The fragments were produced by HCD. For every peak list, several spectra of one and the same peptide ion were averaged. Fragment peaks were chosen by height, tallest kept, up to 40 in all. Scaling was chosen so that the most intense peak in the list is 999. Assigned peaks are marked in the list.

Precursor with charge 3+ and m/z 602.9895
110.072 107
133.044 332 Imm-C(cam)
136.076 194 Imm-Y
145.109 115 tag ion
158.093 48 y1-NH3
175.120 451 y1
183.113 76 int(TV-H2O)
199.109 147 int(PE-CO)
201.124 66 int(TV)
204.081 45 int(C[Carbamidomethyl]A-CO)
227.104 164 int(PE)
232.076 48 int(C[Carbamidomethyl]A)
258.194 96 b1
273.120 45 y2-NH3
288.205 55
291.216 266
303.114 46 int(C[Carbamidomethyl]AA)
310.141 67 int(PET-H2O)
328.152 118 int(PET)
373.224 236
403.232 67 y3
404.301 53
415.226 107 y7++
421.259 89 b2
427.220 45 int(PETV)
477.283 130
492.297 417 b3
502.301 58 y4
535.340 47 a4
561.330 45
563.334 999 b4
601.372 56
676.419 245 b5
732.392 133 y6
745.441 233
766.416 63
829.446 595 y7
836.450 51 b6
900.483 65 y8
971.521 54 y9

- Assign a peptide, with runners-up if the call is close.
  {"[iTRAQ4plex]-LYAAIC[Carbamidomethyl]AAPETVLDR": "99%"}

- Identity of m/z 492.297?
  The signal at m/z 492.297 corresponds to b3, namely the first 3 residues (LYA), charge 1+.

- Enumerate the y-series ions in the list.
  y1, y3, y4, y6, y7, y8 and y9.

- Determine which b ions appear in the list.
  b1, b2, b3, b4, b5 and b6.